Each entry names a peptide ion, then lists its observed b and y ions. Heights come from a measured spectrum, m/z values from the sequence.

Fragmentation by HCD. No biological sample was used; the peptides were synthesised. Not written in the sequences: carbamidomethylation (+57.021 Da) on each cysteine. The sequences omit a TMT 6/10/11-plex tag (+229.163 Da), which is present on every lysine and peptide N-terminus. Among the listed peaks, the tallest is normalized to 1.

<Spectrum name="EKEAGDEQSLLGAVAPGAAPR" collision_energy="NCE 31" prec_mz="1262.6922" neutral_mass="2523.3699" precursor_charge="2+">
<mz>175.119 272.172 343.209 359.213 414.246 568.320 639.357 716.471 738.426 773.412 809.463 829.954 845.513 858.464 866.484 893.983 916.550 943.517 973.572 979.036 979.568 1083.589 1088.599 1091.591 1092.652 1127.110 1175.636 1179.684 1217.641 1307.743 1345.700 1432.732 1436.786 1545.816 1608.834 1658.900 1679.871 1786.959 1808.914 1886.027 1957.064</mz>
<I>0.06 0.18 0.11 0.10 0.04 0.66 0.35 0.17 0.12 0.03 0.07 0.05 0.33 0.05 0.31 0.13 0.15 0.08 0.06 0.15 0.26 0.40 1.00 0.05 0.08 0.06 0.08 0.10 0.18 0.17 0.08 0.05 0.64 0.08 0.09 0.12 0.11 0.05 0.03 0.07 0.08</I>
<annotation>"y1" "y2" "y3" "b1" "y4" "y6" "y7" "b2" "y8" "b10 2+" "y9" "b11 2+" "b3" "b12 2+" "y10" "b13 2+" "b4" "b14 2+" "b5" "b15 2+" "y11" "y20 2+" "b6" "b18 2+" "y12" "b19 2+" "b20 2+" "y13" "b7" "y14" "b8" "b9" "y15" "b10" "y17" "b11" "y18" "b13" "y19" "b14" "b15"</annotation>
</Spectrum>

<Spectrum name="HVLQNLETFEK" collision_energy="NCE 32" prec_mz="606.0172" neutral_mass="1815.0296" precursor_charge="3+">
<mz>233.652 290.194 326.697 354.224 367.229 376.276 377.221 411.245 466.298 467.787 505.318 532.309 579.382 582.832 652.387 707.440 753.434 821.483 882.477 934.567 995.561 1063.610 1109.604 1164.657</mz>
<I>0.02 0.04 0.04 0.38 0.15 0.33 0.01 1.00 0.24 0.34 0.55 0.12 0.35 0.04 0.41 0.23 0.61 0.25 0.35 0.08 0.04 0.07 0.03 0.02</I>
<annotation>"b2 2+" "b3 2+" "y3 2+" "b4 2+" "b1" "y1" "y4 2+" "b5 2+" "b2" "b6 2+" "y2" "b7 2+" "b3" "b8 2+" "y3" "b4" "y4" "b5" "y5" "b6" "y6" "b7" "y7" "b8"</annotation>
</Spectrum>

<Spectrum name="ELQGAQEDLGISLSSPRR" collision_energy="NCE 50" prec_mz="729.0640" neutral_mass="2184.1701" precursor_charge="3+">
<mz>175.119 214.640 301.672 331.220 358.214 359.213 401.730 458.272 472.297 515.305 543.325 600.355 602.337 657.377 715.421 728.414 802.453 856.473 972.559 985.515 1100.542 1270.648</mz>
<I>0.56 0.02 0.01 0.40 0.06 1.00 0.02 0.01 0.63 0.02 0.02 0.63 0.05 0.96 0.02 0.36 0.04 0.10 0.01 0.03 0.13 0.01</I>
<annotation>"y1" "y3 2+" "y5 2+" "y2" "y6 2+" "b1" "y7 2+" "y8 2+" "b2" "y4" "y10 2+" "b3" "y5" "b4" "y6" "b5" "y7" "b6" "y9" "b7" "b8" "b10"</annotation>
</Spectrum>